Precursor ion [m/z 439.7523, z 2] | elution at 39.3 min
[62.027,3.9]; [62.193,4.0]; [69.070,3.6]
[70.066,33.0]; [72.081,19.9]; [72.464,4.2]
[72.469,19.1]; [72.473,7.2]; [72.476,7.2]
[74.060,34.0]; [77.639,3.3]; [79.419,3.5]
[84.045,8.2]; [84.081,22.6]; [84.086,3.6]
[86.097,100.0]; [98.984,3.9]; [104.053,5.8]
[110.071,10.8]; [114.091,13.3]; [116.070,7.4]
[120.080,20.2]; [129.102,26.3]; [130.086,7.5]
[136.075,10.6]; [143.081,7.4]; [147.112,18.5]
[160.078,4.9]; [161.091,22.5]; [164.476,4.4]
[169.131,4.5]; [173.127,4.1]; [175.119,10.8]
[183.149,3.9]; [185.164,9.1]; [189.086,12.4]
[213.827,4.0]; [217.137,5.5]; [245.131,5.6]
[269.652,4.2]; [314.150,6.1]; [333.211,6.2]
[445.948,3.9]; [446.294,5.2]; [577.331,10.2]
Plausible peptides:
* TSLMLSVK (0.99)
Precursor error: -4.8 ppm
Cleavages seen: 5 of 7
Protein: Bifunctional chorismate mutase/prephenate dehydratase (pheA, A0A0K2G777)
Organism: Nitrospira moscoviensis
Observed mass: 877.490 Da
Labelled peaks:
72.081,imm V
74.060,a1
84.081,imm K-NH3
86.097,imm L/I
104.053,imm M
129.102,y1-H2O
130.086,y1-NH3
147.112,y1
161.091,a2
189.086,b2
217.137,internal LM-CO
245.131,internal LM
333.211,y3
446.294,y4
577.331,y5

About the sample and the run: Sampled organism(s): Nitrospira moscoviensis. Proteins were digested with trypsin. Data acquired on Q Exactive.